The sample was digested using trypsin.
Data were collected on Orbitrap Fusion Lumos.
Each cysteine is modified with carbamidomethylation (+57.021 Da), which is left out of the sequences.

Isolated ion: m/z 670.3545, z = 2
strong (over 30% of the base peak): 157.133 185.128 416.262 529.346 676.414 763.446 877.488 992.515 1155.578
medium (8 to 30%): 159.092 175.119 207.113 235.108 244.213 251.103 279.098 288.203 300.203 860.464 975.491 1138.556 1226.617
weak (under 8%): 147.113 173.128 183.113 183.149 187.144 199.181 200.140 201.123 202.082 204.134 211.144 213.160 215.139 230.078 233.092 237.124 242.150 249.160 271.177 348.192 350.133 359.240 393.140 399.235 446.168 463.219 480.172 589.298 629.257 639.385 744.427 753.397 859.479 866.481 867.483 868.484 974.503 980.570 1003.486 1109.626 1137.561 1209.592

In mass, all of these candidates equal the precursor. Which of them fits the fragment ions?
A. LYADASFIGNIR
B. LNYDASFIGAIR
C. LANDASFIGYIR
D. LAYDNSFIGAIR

Answer: D
How many b and y ions match? 7 for A, 8 for B, 5 for C and 14 for D.

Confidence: 99%
Fragment assignments: 157.133 -> a2 | 175.119 -> y1 | 185.128 -> b2 | 202.082 -> internal NS | 207.113 -> internal AY-CO | 230.078 -> internal DN | 235.108 -> internal AY | 242.150 -> internal IGA | 251.103 -> internal YD-CO | 271.177 -> y2-NH3 | 279.098 -> internal YD | 288.203 -> y2 | 348.192 -> b3 | 350.133 -> internal AYD | 359.240 -> y3 | 393.140 -> internal YDN | 399.235 -> y4-NH3 | 416.262 -> y4 | 463.219 -> b4 | 480.172 -> internal YDNS | 529.346 -> y5 | 676.414 -> y6 | 763.446 -> y7 | 859.479 -> y8-H2O | 860.464 -> y8-NH3 | 877.488 -> y8 | 974.503 -> y9-H2O | 975.491 -> y9-NH3 | 992.515 -> y9 | 1137.561 -> y10-H2O | 1138.556 -> y10-NH3 | 1155.578 -> y10 | 1209.592 -> y11-NH3 | 1226.617 -> y11